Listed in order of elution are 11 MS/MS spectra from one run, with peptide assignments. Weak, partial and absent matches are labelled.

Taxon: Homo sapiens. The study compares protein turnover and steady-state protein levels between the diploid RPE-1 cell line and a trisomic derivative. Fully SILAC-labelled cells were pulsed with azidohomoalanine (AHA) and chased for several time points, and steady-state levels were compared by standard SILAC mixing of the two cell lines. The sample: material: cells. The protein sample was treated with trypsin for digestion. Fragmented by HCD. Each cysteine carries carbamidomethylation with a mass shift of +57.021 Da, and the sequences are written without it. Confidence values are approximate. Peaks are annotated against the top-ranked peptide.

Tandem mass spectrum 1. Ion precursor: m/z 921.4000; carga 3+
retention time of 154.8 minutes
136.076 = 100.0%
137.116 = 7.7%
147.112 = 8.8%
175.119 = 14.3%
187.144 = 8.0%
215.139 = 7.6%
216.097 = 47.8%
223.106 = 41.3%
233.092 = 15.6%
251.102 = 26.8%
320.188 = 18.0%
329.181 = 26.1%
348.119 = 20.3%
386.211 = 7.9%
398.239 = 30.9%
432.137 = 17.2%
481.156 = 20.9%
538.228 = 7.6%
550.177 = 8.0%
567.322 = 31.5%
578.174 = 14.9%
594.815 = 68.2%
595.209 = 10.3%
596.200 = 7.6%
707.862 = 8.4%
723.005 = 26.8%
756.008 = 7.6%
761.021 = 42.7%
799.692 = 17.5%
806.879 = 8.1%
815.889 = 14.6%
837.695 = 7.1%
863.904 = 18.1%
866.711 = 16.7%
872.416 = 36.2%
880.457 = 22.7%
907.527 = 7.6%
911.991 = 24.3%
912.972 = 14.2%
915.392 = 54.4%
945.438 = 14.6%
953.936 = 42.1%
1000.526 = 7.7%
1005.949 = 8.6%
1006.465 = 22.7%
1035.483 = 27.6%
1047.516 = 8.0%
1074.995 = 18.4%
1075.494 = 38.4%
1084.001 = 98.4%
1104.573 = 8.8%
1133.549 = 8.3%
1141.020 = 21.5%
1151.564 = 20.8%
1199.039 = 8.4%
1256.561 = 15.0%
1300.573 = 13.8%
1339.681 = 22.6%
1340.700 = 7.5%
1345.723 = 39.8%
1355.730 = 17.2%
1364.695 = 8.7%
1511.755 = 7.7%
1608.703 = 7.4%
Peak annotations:
175.12	y1
386.21	y4
320.19	y6++
398.24	y7++
594.82	y10++
872.42	y14++
953.94	y15++
1035.48	y16++
1084.00	y17++
1141.02	y18++
866.71	y21+++
251.10	b2
481.16	b4
806.88	y13-NH3++
863.90	y14-NH3++
945.44	y15-NH3++
1075.00	y17-H2O++
1075.49	y17-NH3++
233.09	b2-H2O
348.12	b3-H2O
578.17	b5-NH3
223.11	a2
915.39	precursor-NH3+++
432.14	int(SDDN)
538.23	int(NPYY)
136.08	Imm-Y
Putative IDs:
1. YSDDNPYYNYYDTYERPRPGGR via the M+1 peak (75%)
2. YSDDN[Deamidated]PYYNYYDTYERPRPGGR (15%)

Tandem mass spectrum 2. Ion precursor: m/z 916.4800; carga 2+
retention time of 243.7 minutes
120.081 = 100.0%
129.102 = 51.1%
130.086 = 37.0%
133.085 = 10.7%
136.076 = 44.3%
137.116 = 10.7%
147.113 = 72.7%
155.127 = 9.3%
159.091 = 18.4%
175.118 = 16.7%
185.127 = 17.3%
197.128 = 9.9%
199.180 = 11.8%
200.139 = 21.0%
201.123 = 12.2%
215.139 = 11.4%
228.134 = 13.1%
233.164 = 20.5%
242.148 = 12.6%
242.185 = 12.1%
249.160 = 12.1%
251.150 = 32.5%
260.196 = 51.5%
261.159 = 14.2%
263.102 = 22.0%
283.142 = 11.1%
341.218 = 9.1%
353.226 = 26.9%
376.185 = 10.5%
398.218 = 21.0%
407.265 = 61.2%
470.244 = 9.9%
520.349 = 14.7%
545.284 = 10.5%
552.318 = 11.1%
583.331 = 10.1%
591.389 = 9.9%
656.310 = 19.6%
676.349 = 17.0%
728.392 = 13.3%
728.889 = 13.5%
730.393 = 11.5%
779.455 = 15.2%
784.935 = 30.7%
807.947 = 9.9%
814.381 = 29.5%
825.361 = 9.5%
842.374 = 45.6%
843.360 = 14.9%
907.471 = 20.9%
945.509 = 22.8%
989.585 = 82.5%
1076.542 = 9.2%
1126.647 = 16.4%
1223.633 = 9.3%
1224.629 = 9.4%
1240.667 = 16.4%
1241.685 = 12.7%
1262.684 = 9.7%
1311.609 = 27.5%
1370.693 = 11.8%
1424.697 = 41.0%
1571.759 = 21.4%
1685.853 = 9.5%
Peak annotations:
147.11	y1
260.20	y2
407.27	y3
520.35	y4
591.39	y5
779.46	y7
989.59	y9
1126.65	y10
728.39	y13++
784.94	y14++
263.10	b2
376.19	b3
842.37	b7
1311.61	b12
656.31	b12++
1424.70	b13
1571.76	b14
129.10	y1-H2O
130.09	y1-NH3
242.19	y2-H2O
825.36	b7-NH3
814.38	a7
907.47	precursor-NH3++
185.13	int(AI)
201.12	int(LS)
233.16	int(IF-CO)
261.16	int(IF)
470.24	int(PLGMA)
120.08	Imm-F
728.89	y13++ isotope
Putative IDs:
1. FDLSQNHPLGMAIFLK via the M+1 peak (90%)
Calculated mass: 1829.9498 Da

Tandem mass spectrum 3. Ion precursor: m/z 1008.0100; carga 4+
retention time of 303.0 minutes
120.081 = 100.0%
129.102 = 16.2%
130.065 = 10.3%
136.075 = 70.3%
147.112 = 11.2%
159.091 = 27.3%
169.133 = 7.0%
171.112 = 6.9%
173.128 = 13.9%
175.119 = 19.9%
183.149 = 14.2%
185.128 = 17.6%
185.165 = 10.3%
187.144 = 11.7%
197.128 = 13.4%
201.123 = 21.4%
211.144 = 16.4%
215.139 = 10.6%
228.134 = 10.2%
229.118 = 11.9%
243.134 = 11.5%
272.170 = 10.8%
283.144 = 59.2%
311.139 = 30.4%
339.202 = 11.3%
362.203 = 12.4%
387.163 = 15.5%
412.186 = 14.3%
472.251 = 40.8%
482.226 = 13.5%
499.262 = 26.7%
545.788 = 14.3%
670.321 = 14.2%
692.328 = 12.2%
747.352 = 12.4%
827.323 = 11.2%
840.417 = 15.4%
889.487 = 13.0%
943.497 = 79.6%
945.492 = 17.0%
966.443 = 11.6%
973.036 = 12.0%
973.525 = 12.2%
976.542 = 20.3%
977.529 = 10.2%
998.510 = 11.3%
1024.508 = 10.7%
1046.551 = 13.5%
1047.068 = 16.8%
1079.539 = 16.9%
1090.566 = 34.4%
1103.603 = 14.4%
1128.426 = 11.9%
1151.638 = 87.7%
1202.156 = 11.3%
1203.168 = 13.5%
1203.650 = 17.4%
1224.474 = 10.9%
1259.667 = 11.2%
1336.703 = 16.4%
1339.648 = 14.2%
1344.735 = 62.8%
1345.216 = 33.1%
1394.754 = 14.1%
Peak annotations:
147.11	y1
362.20	y3
499.26	y4
943.50	y8
472.25	y8++
1090.57	y9
545.79	y9++
1203.65	y10
973.04	y16++
1151.64	y19++
1202.16	y20++
311.14	b2
412.19	b3
827.32	b7
1128.43	b9
129.10	y1-H2O
1224.47	b10-NH3
283.14	a2
183.15	int(PI-CO)
201.12	int(DL-CO)
211.14	int(PI)
229.12	int(DL)
387.16	int(GNNT)
120.08	Imm-F
136.08	Imm-Y
159.09	Imm-W
Putative IDs:
1. FYTEDGNWDLVGNNTPIFFIRDPILFPSFIHSQK via the M+1 peak (60%)
2. FYTEDGNWDLVGNN[Deamidated]TPIFFIRDPILFPSFIHSQK (20%)
3. FYTEDGNWDLVGN[Deamidated]NTPIFFIRDPILFPSFIHSQK (5%)

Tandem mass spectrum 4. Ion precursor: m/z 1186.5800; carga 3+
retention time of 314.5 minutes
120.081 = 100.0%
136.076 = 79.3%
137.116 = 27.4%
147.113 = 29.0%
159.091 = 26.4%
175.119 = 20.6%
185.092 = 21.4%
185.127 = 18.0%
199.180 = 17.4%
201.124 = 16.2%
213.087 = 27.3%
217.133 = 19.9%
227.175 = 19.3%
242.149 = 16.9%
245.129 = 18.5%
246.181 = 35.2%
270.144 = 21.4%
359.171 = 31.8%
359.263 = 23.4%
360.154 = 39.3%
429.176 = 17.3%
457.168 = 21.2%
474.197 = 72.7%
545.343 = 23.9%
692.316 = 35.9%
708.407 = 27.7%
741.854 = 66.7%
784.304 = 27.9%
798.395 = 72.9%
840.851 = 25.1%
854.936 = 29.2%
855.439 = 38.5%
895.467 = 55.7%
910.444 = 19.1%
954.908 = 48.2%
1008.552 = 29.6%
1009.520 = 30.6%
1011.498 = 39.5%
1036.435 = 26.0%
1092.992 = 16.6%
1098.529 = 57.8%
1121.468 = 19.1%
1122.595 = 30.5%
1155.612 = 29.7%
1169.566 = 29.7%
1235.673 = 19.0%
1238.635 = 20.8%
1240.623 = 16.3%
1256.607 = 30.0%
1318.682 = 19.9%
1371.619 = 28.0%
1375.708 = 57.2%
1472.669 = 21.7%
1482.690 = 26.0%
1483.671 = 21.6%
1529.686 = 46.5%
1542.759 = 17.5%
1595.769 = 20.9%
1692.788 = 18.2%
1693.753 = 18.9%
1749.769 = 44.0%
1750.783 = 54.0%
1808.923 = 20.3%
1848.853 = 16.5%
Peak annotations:
147.11	y1
246.18	y2
359.26	y3
545.34	y4
708.41	y5
1011.50	y8
1098.53	y9
1169.57	y10
1256.61	y11
1371.62	y12
1472.67	y13
1529.69	y14
1749.77	y16
1848.85	y17
213.09	b2
360.15	b3
474.20	b4
692.32	b12++
1482.69	b13
741.85	b13++
1595.77	b14
798.40	b14++
854.94	b15++
457.17	b4-NH3
895.47	b16-H2O++
185.09	a2
199.18	int(LL-CO)
217.13	int(PF-CO)
227.18	int(LL)
245.13	int(PF)
359.17	int(PFN)
120.08	Imm-F
136.08	Imm-Y
159.09	Imm-W
855.44	b15++ isotope
1750.78	y16 isotope
Putative IDs:
1. DPFNPFELTNHAVLLVGYGTDSASGMDYWIVK via the M+1 peak (90%)
Calculated mass: 3555.7021 Da

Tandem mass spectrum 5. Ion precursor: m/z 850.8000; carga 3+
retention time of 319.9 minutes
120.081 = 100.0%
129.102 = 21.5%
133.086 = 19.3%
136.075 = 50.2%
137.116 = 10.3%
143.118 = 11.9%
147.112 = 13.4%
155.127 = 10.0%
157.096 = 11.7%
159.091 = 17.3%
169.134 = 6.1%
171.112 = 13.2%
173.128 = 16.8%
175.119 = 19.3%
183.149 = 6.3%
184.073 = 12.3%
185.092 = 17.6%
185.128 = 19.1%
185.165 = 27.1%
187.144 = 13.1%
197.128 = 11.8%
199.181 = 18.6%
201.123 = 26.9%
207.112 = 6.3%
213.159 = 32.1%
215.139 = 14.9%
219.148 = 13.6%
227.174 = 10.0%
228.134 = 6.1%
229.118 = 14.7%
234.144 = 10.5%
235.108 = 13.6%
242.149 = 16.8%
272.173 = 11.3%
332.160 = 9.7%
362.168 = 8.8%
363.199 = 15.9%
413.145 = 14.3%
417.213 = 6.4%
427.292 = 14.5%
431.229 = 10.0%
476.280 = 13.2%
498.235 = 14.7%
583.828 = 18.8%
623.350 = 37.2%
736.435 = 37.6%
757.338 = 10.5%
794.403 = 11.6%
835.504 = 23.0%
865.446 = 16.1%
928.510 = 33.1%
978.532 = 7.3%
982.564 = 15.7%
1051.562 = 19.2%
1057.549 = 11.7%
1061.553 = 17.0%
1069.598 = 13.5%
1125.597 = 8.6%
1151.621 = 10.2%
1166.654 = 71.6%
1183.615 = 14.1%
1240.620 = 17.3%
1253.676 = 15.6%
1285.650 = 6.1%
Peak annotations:
175.12	y1
363.20	y3
476.28	y4
623.35	y5
736.44	y6
835.50	y7
982.56	y8
1069.60	y9
1166.65	y10
583.83	y10++
1253.68	y11
213.16	b2
427.29	b4
1183.62	b11
1051.56	b10-NH3
185.17	a2
143.12	int(LG-CO)
157.10	int(SP-CO)
171.11	int(LG)
173.13	int(LS-CO)
185.09	int(SP)
187.14	int(IT-CO)
197.13	int(IT-H2O)
199.18	int(LI-CO)
201.12	int(LS)
207.11	int(SF-CO)
215.14	int(IT)
227.17	int(LI)
229.12	int(DI)
235.11	int(SF)
332.16	int(PSF)
431.23	int(PSFV)
120.08	Imm-F
Putative IDs:
1. VLITLGDQDIDLSPSFVIFLSTR via the M+1 peak (90%)
Calculated mass: 2548.3789 Da

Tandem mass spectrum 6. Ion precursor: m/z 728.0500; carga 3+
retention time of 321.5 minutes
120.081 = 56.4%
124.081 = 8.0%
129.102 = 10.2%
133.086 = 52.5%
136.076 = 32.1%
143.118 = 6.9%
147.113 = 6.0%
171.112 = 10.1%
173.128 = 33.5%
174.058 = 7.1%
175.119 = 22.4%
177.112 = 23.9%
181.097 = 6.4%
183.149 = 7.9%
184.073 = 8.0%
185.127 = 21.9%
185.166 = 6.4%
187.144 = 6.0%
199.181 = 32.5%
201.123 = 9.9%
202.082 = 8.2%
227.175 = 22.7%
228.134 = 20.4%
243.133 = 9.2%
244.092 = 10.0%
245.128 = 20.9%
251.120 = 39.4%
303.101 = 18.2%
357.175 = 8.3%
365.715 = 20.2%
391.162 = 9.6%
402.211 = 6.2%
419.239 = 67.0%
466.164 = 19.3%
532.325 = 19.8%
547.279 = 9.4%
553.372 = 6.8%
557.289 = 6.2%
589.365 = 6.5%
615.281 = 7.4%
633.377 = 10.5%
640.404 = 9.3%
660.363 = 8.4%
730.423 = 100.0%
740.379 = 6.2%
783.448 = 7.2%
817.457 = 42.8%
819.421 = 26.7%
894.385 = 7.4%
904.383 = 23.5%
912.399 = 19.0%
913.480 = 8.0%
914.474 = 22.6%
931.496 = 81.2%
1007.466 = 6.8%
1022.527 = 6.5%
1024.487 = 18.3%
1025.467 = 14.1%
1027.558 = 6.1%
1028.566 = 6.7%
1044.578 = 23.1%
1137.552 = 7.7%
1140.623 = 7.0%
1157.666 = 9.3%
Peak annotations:
175.12	y1
419.24	y3
532.33	y4
633.38	y5
730.42	y6
365.72	y6++
817.46	y7
931.50	y8
1044.58	y9
1157.67	y10
1025.47	b8
402.21	y3-NH3
913.48	y8-H2O
914.47	y8-NH3
1027.56	y9-NH3
1140.62	y10-NH3
1007.47	b8-H2O
251.12	a2
184.07	int(NS-H2O)
199.18	int(LL-CO)
202.08	int(NS)
227.18	int(LL)
228.13	int(LN)
245.13	int(PF)
120.08	Imm-F
1028.57	y9-NH3 isotope
Putative IDs:
1. MFEN[Deamidated]EFLLLLNSPTIPFR (60%)
2. MFENEFLLLLNSPTIPFR via the M+1 peak (40%)
The 1 Da shift has two readings: isotope or deamidation.

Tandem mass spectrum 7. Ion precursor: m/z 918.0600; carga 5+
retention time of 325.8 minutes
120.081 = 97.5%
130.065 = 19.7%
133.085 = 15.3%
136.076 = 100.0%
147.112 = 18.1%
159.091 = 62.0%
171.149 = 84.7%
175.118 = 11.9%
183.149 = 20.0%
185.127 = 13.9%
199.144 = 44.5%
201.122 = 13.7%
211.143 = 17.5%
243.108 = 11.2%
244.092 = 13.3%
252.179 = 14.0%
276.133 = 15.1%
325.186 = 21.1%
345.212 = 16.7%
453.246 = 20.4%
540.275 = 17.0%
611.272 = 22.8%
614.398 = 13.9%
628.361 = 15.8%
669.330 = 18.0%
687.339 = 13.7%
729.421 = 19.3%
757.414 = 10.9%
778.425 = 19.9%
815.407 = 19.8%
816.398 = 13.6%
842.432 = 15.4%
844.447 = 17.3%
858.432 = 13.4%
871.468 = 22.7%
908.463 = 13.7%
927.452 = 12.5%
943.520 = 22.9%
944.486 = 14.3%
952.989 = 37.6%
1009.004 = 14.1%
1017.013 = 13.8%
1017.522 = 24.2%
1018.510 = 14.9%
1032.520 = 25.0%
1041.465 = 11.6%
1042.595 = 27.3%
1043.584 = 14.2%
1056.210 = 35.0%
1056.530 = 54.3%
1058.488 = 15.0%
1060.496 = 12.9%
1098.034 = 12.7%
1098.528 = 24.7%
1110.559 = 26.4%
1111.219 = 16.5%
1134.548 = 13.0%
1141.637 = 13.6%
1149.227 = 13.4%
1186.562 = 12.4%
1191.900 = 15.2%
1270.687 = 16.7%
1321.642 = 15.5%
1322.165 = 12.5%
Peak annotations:
147.11	y1
345.21	y3
614.40	y5
729.42	y6
844.45	y7
943.52	y8
1042.60	y9
1141.64	y10
1270.69	y11
778.43	y13++
871.47	y15++
952.99	y16++
1017.01	y17++
1032.52	y25+++
1056.21	y26+++
199.14	b2
1110.56	b19++
944.49	y16-NH3++
171.15	a2
183.15	int(PL-CO)
211.14	int(PL)
243.11	int(NQ)
244.09	int(EN)
276.13	int(FQ)
325.19	int(PLN)
453.25	int(PLNQ)
540.28	int(PLNQS)
120.08	Imm-F
136.08	Imm-Y
159.09	Imm-W
1017.52	y17++ isotope
Putative IDs:
1. VVPLNQSFQENYAGIFHFQFWQYGEWVEVVVDDRLPTK via the M+1 peak (70%)
2. VVPLNQSFQENYAGIFHFQFWQ[Deamidated]YGEWVEVVVDDRLPTK (10%)
The 1 Da shift has two readings: isotope or deamidation.

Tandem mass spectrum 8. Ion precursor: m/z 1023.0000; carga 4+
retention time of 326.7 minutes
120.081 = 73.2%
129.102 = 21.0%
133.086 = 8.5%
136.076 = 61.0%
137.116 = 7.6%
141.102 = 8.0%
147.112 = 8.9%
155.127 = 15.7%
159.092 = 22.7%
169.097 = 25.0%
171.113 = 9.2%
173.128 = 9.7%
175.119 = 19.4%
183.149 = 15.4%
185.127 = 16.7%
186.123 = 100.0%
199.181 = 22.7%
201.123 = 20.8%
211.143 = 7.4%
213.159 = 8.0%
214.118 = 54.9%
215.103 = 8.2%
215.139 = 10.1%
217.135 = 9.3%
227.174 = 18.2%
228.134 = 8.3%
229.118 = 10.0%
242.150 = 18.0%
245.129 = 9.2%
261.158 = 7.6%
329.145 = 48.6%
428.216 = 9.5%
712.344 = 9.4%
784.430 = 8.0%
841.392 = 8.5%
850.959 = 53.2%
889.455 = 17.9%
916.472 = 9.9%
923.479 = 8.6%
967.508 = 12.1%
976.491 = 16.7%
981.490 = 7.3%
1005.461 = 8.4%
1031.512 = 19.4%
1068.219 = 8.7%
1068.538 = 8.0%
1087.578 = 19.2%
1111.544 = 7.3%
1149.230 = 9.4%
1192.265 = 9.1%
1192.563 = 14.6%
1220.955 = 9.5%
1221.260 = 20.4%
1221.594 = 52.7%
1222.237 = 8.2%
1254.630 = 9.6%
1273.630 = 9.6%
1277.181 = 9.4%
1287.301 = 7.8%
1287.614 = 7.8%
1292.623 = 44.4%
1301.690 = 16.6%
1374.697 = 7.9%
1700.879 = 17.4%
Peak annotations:
147.11	y1
261.16	y3
784.43	y8
1700.88	y17
850.96	y17++
916.47	y18++
1087.58	y21++
1149.23	y31+++
1192.27	y32+++
1221.26	y33+++
1292.62	y35+++
214.12	b2
329.15	b3
428.22	b4
129.10	y1-H2O
186.12	a2
171.11	int(GI)
185.13	int(IA)
199.18	int(IL-CO)
215.10	int(VD)
227.17	int(IL)
228.13	int(VQ)
242.15	int(QI)
120.08	Imm-F
1221.59	y33+++ isotope
Putative IDs:
1. NVDVSEN[Deamidated]EMEEIFHQILQTMPGIATFSSRPQAVQGGK (30%)
2. NVDVSENEMEEIFHQILQTMPGIATFSSRPQAVQGGK via the M+1 peak (25%)
3. NVDVSENEMEEIFHQ[Deamidated]ILQTMPGIATFSSRPQAVQGGK (25%)
4. NVDVSENEMEEIFHQILQ[Deamidated]TMPGIATFSSRPQAVQGGK (10%)

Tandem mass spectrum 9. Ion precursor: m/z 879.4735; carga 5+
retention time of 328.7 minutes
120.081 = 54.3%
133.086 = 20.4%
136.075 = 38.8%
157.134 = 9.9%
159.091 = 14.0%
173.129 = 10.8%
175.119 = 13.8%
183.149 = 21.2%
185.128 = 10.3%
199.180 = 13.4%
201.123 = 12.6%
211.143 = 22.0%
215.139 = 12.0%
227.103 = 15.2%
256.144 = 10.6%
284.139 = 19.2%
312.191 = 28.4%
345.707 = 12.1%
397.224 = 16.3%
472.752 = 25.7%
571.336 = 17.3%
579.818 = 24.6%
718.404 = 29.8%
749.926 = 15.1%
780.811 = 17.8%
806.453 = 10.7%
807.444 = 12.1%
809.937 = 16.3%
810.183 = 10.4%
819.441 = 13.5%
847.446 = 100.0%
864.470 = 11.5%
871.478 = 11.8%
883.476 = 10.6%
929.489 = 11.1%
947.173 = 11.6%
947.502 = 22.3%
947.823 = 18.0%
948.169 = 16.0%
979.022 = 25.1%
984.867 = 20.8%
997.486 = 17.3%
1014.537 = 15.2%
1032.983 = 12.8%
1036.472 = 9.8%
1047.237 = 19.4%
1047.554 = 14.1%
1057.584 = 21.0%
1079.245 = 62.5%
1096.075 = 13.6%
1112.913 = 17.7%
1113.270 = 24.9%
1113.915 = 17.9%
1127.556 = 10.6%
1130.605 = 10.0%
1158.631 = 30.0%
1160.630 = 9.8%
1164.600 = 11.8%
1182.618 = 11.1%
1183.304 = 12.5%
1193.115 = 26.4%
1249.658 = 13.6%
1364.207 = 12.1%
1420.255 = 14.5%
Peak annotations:
175.12	y1
806.45	y7
749.93	y13++
929.49	y16++
979.02	y17++
1014.54	y18++
1096.08	y19++
1164.60	y20++
1193.12	y21++
1249.66	y22++
1420.26	y25++
947.17	y25+++
984.87	y26+++
1079.25	y28+++
571.34	b5
718.40	b6
847.45	b7
472.75	b8++
1057.58	b9
1158.63	b10
579.82	b10++
883.48	b15-NH3++
157.13	int(LA-CO)
183.15	int(PL-CO)
185.13	int(LA)
211.14	int(PL)
215.14	int(LT)
227.10	int(EP)
256.14	int(PW-CO)
284.14	int(PW)
312.19	int(PLT)
397.22	int(PWI)
120.08	Imm-F
136.08	Imm-Y
159.09	Imm-W
947.50	y25+++ isotope
Putative IDs:
1. IRFPGFEPLTPWILDLLGHYAVMNNPTRQPLALNVAYR (90%)
Calculated mass: 4392.3358 Da; Precursor error: -1.1 ppm

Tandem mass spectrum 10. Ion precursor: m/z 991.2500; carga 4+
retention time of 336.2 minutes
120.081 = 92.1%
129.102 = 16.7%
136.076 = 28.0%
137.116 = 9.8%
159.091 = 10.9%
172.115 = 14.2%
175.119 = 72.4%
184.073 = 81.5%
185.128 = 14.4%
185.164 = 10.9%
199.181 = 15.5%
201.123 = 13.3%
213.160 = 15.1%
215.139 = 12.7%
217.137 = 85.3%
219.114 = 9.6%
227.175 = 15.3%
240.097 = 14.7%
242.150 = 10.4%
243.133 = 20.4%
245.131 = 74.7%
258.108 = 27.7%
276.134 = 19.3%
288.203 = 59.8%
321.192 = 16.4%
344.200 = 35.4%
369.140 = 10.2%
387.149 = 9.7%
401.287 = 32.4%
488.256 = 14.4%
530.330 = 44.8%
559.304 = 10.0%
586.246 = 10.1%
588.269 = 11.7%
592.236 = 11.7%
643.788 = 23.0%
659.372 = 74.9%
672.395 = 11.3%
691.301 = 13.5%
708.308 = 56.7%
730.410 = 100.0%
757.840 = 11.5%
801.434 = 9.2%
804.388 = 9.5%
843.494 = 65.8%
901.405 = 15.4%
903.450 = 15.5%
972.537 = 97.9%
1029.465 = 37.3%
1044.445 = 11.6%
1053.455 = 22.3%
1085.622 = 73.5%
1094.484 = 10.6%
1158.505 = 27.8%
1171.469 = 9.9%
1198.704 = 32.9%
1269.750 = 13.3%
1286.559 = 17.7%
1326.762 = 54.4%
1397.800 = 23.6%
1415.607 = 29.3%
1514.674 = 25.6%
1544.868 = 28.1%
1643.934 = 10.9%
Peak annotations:
175.12	y1
288.20	y2
401.29	y3
530.33	y4
659.37	y5
730.41	y6
843.49	y7
972.54	y8
1085.62	y9
1198.70	y10
1269.75	y11
1326.76	y12
1397.80	y13
1544.87	y14
1643.93	y15
245.13	b2
344.20	b3
901.41	b8
1029.47	b9
1158.51	b10
1286.56	b11
643.79	b11++
1415.61	b12
708.31	b12++
1514.67	b13
757.84	b13++
1053.46	b19++
1044.45	b19-H2O++
1094.48	b20-NH3++
217.14	a2
185.13	int(AL)
185.16	int(IV-CO)
199.18	int(LL-CO)
213.16	int(IV)
215.14	int(LE-CO)
219.11	int(FA)
227.18	int(LL)
240.10	int(QE-H2O)
242.15	int(GAL)
243.13	int(LE)
258.11	int(QE)
276.13	int(FAG)
369.14	int(EQE-H2O)
387.15	int(EQE)
120.08	Imm-F
Putative IDs:
1. MIVMASHMQEQEVGDGTNFVLVFAGALLELAEELLR via the M+1 peak (45%)
2. MIVMASHMQEQEVGDGTN[Deamidated]FVLVFAGALLELAEELLR (45%)
The 1 Da shift has two readings: isotope or deamidation.

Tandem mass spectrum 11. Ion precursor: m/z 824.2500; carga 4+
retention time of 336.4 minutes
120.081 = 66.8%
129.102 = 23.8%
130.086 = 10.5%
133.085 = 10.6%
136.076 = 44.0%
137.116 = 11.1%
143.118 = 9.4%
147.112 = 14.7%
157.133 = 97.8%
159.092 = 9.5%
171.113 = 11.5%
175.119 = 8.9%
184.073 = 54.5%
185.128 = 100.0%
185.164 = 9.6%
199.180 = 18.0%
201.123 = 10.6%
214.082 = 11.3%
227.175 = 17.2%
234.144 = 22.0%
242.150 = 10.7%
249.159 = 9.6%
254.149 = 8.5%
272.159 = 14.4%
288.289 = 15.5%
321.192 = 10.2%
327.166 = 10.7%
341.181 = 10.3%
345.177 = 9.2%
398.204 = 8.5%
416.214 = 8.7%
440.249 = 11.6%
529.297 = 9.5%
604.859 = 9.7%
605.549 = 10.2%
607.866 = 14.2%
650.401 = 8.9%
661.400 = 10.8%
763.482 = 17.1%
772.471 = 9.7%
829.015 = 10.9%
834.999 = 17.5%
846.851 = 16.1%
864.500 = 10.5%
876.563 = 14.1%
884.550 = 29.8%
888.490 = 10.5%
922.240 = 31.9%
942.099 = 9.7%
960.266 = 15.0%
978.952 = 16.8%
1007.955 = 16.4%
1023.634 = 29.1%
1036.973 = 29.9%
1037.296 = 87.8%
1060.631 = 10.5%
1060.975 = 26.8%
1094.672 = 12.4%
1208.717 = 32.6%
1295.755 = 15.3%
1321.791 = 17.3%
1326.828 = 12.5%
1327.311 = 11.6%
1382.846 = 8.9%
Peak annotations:
147.11	y1
234.14	y2
650.40	y5
763.48	y6
876.56	y7
1023.63	y8
1094.67	y9
1208.72	y10
604.86	y10++
1321.79	y11
661.40	y11++
835.00	y14++
846.85	y21+++
884.55	y22+++
1382.85	y23++
922.24	y23+++
978.95	y25+++
1007.96	y26+++
1036.97	y27+++
1060.63	y28+++
185.13	b2
272.16	b3
416.21	b5
529.30	b6
129.10	y1-H2O
130.09	y1-NH3
254.15	b3-H2O
341.18	b4-H2O
398.20	b5-H2O
157.13	a2
143.12	int(GL-CO)
171.11	int(GL)
199.18	int(LL-CO)
201.12	int(LS)
227.18	int(LL)
242.15	int(LQ)
345.18	int(SSGL)
120.08	Imm-F
1060.98	y28+++ isotope
Putative IDs:
1. LASSGLLLQVLFRLITFVLNAFILRFLSK via the M+1 peak (45%)
2. LASSGLLLQ[Deamidated]VLFRLITFVLNAFILRFLSK (40%)
The 1 Da shift has two readings: isotope or deamidation.